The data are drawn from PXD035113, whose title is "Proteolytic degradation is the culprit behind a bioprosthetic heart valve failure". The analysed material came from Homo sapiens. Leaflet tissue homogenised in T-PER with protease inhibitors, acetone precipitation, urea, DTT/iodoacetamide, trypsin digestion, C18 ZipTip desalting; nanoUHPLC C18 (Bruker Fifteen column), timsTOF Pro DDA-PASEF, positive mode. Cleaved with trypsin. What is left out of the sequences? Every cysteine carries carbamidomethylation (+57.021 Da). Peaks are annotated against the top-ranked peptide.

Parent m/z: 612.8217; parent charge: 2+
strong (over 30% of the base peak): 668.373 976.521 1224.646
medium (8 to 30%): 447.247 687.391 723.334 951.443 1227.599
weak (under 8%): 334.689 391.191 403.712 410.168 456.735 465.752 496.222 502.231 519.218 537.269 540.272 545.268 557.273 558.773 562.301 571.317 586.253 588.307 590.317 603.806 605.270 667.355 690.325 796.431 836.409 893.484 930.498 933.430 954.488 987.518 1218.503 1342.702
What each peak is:
  588.31 y5
  930.50 y8 +DKV
  465.75 y8 2+
  410.17 b3 +FFD
Best candidate: FFDKVQDLGR (90%)
Elemental formula: C56H85N15O16
Theoretical neutral mass: 1223.6299 Da
Precursor mass error: -0.8 ppm
Share of listed intensity explained: 4%
Bond coverage: 3 of 9
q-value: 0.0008
Neutral mass: 1223.629 Da
Order not shown by the fragments: K4-V5, Q6-R10